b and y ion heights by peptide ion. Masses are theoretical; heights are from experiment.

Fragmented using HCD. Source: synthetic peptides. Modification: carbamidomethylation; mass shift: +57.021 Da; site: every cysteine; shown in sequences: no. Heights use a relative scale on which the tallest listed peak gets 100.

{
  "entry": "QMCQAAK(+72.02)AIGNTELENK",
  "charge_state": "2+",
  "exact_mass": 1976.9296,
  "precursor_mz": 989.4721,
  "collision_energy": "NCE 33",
  "productMz": [147.113, 260.106, 261.156, 390.198, 503.282, 548.196, 619.233, 632.325, 733.373, 904.437, 1017.521, 1088.558, 1288.674, 1359.711, 1430.749],
  "rel": [40, 26, 43, 26, 25, 12, 10, 15, 10, 100, 48, 68, 33, 34, 18],
  "assignment": ["y1", "b2", "y2", "y3", "y4", "b4", "b5", "y5", "y6", "y8", "y9", "y10", "y11", "y12", "y13"]
}

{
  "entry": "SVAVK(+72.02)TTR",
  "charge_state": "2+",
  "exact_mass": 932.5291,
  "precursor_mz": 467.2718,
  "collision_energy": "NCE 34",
  "productMz": [175.119, 187.108, 258.145, 276.167, 289.169, 338.703, 357.213, 374.222, 377.214, 577.330, 658.377, 676.399, 747.436, 846.504],
  "rel": [8, 29, 12, 4, 4, 5, 1, 2, 15, 43, 1, 27, 100, 1],
  "assignment": ["y1", "b2", "b3", "y2", "y4++", "y5++", "b4", "y6++", "y3", "y4", "b6", "y5", "y6", "y7"]
}

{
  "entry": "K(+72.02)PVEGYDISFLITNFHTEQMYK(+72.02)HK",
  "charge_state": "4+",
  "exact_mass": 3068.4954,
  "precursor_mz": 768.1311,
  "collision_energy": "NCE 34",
  "productMz": [147.113, 284.172, 298.176, 397.245, 453.729, 484.288, 526.287, 531.261, 583.309, 637.303, 647.351, 710.838, 746.372, 767.859, 778.392, 818.383, 861.399, 874.925, 906.450, 931.467, 967.488, 974.483, 1035.493, 1048.517, 1061.515, 1136.541, 1208.583, 1273.599, 1420.668, 1534.711],
  "rel": [14, 28, 18, 26, 7, 15, 16, 18, 12, 12, 10, 13, 16, 10, 11, 37, 100, 38, 10, 24, 19, 17, 10, 8, 15, 24, 11, 20, 7, 5],
  "assignment": ["y1", "y2", "b2", "b3", "y6++", "y3", "b4", "b9++", "b5", "y9++", "y4", "y10++", "b6", "y11++", "y5", "y12++", "b7", "y13++", "y6", "y14++", "b16++", "b8", "y7", "y16++", "b9", "y8", "b10", "y9", "y10", "y11"]
}

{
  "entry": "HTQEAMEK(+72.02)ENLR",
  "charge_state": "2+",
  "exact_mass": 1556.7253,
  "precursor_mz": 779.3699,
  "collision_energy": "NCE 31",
  "productMz": [175.119, 239.114, 288.203, 367.172, 402.246, 496.215, 496.247, 531.289, 567.252, 596.287, 660.317, 698.293, 710.840, 731.405, 827.335, 860.447, 991.488, 1027.451, 1062.525, 1156.494, 1191.567, 1270.537, 1319.626, 1420.674],
  "rel": [45, 100, 15, 10, 15, 10, 2, 9, 10, 1, 2, 10, 2, 19, 6, 26, 17, 1, 28, 2, 36, 3, 61, 38],
  "assignment": ["y1", "b2", "y2", "b3", "y3", "b4", "y7++", "y4", "b5", "y9++", "y10++", "b6", "y11++", "y5", "b7", "y6", "y7", "b8", "y8", "b9", "y9", "b10", "y10", "y11"]
}

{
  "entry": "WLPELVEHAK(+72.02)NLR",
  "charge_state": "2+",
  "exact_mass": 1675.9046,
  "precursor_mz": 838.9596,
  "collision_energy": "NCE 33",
  "productMz": [175.119, 288.203, 300.171, 402.246, 405.733, 519.788, 526.266, 576.330, 602.362, 639.350, 640.852, 673.399, 689.378, 745.920, 810.458, 939.501, 1038.569, 1151.653, 1280.696, 1377.749],
  "rel": [10, 3, 11, 4, 4, 5, 2, 14, 8, 3, 5, 19, 100, 6, 35, 47, 31, 17, 10, 62],
  "assignment": ["y1", "y2", "b2", "y3", "y6++", "y8++", "b4", "y9++", "y4", "b5", "y10++", "y5", "y11++", "y12++", "y6", "y7", "y8", "y9", "y10", "y11"]
}

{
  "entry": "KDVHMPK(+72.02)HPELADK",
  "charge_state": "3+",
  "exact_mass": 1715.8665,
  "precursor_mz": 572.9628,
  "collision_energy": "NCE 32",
  "productMz": [147.113, 244.129, 306.152, 333.177, 336.682, 343.198, 446.261, 454.737, 480.257, 505.269, 523.266, 553.796, 571.792, 611.297, 619.316, 636.314, 672.356, 687.845, 708.350, 728.374, 785.888, 794.893, 809.415, 908.466, 1045.525, 1106.584, 1237.625],
  "rel": [100, 13, 1, 5, 18, 5, 6, 4, 8, 7, 26, 10, 5, 7, 7, 14, 28, 4, 2, 2, 9, 4, 10, 6, 6, 7, 3],
  "assignment": ["y1", "b2", "b5++", "y3", "y6++", "b3", "y4", "b7++", "b4", "y8++", "b8++", "y9++", "b9++", "b5", "y10++", "b10++", "y6", "y11++", "b6", "b12++", "b13++", "y13++", "y7", "b7", "b8", "y9", "y10"]
}

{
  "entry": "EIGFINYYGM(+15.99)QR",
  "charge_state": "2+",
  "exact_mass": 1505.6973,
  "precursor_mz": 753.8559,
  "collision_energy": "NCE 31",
  "productMz": [175.119, 243.134, 300.155, 303.178, 447.224, 507.234, 560.308, 604.282, 670.298, 674.351, 833.361, 947.404, 1060.488, 1207.556, 1264.578],
  "rel": [100, 19, 19, 10, 12, 17, 1, 1, 21, 6, 20, 41, 29, 1, 8],
  "assignment": ["y1", "b2", "b3", "y2", "b4", "y4", "b5", "y9++", "y5", "b6", "y6", "y7", "y8", "y9", "y10"]
}

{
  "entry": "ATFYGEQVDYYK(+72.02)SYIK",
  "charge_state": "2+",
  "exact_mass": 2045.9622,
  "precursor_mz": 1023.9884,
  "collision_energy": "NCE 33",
  "productMz": [147.113, 173.092, 260.197, 320.160, 423.260, 483.224, 510.292, 540.245, 710.408, 873.472, 1036.535, 1151.562, 1250.630, 1378.689, 1507.731, 1564.753],
  "rel": [94, 21, 32, 32, 32, 11, 80, 11, 57, 42, 51, 100, 47, 29, 19, 55],
  "assignment": ["y1", "b2", "y2", "b3", "y3", "b4", "y4", "b5", "y5", "y6", "y7", "y8", "y9", "y10", "y11", "y12"]
}

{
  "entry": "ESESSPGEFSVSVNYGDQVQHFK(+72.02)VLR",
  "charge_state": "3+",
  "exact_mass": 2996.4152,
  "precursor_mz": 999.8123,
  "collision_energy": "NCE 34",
  "productMz": [175.119, 217.082, 288.203, 387.271, 587.388, 734.456, 781.410, 838.431, 871.515, 887.965, 931.481, 999.573, 1024.532, 1226.700, 1239.624, 1341.727, 1398.749, 1561.812, 1675.855, 1861.956],
  "rel": [97, 61, 42, 35, 28, 57, 24, 26, 100, 18, 41, 91, 32, 47, 66, 15, 86, 39, 66, 38],
  "assignment": ["y1", "b2", "y2", "y3", "y4", "y5", "y12++", "y13++", "y6", "y14++", "y15++", "y7", "y17++", "y9", "y21++", "y10", "y11", "y12", "y13", "y15"]
}

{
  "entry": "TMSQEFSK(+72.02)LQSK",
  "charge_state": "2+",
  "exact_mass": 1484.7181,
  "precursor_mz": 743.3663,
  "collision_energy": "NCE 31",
  "productMz": [147.113, 233.095, 234.145, 320.127, 362.203, 381.721, 448.186, 475.287, 506.226, 519.777, 577.229, 627.322, 670.314, 675.404, 724.297, 762.436, 811.329, 909.504, 1011.445, 1038.547, 1124.529, 1166.605, 1252.588, 1253.637, 1384.678],
  "rel": [74, 100, 60, 23, 47, 5, 11, 57, 1, 1, 12, 4, 10, 39, 3, 87, 3, 100, 3, 77, 4, 19, 1, 87, 1],
  "assignment": ["y1", "b2", "y2", "b3", "y3", "y6++", "b4", "y4", "b8++", "y8++", "b5", "y10++", "b11++", "y5", "b6", "y6", "b7", "y7", "b8", "y8", "b9", "y9", "b10", "y10", "y11"]
}

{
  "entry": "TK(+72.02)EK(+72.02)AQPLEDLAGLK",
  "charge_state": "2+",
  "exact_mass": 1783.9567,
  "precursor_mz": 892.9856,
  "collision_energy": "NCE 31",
  "productMz": [147.113, 302.171, 317.218, 388.255, 431.214, 464.243, 501.340, 585.306, 616.366, 631.330, 742.404, 858.493, 955.546, 1083.604, 1154.642, 1354.758, 1483.800, 1638.859],
  "rel": [87, 74, 22, 7, 98, 6, 15, 16, 27, 43, 2, 15, 100, 13, 26, 19, 17, 1],
  "assignment": ["y1", "b2", "y3", "y4", "b3", "b7++", "y5", "b9++", "y6", "b4", "y13++", "y8", "y9", "y10", "y11", "y12", "y13", "b14"]
}

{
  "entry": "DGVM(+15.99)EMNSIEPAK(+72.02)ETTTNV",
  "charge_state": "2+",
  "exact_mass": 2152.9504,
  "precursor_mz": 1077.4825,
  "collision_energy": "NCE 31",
  "productMz": [118.086, 232.129, 272.124, 333.177, 419.159, 434.225, 548.202, 581.285, 664.315, 679.243, 681.343, 738.365, 745.829, 793.286, 864.431, 880.318, 911.398, 935.468, 993.402, 1032.521, 1122.444, 1161.563, 1290.534, 1490.650, 1619.693],
  "rel": [2, 100, 40, 36, 86, 51, 97, 28, 46, 62, 3, 7, 8, 38, 11, 48, 18, 25, 18, 75, 41, 45, 14, 12, 5],
  "assignment": ["y1", "y2", "b3", "y3", "b4", "y4", "b5", "y10++", "y6", "b6", "y12++", "y13++", "b13++", "b7", "y7", "b8", "b16++", "y8", "b9", "y9", "b10", "y10", "b12", "b13", "b14"]
}

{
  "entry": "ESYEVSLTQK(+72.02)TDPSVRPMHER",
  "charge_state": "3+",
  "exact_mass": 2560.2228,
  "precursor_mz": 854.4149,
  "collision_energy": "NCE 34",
  "productMz": [175.119, 217.082, 380.145, 506.261, 509.188, 554.788, 612.301, 662.825, 669.314, 762.883, 826.912, 877.436, 933.978, 977.494, 1027.028, 1091.550, 1108.568, 1173.081],
  "rel": [9, 3, 7, 1, 6, 100, 3, 3, 5, 6, 8, 23, 11, 46, 15, 13, 17, 5],
  "assignment": ["y1", "b2", "b3", "y8++", "b4", "y9++", "y10++", "y11++", "y5", "y12++", "y13++", "y14++", "y15++", "y16++", "y17++", "y18++", "y9", "y19++"]
}